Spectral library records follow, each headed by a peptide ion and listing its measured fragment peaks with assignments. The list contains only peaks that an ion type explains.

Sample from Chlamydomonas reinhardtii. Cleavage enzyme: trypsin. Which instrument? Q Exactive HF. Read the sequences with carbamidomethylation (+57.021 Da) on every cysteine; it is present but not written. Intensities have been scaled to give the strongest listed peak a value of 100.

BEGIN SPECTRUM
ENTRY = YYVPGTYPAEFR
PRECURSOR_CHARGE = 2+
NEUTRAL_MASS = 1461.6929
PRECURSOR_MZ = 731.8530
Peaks
136.076(2) [imm Y] 175.120(1) [y1] 256.130(1) [internal PGT] 299.139(15) [a2] 322.187(2) [y2] 327.133(8) [b2] 602.296(2) [y5-NH3] 619.320(14) [y5] 940.452(14) [y8] 1037.503(100) [y9]
1136.572(7) [y10]
END SPECTRUM
Confidence: firm, 99%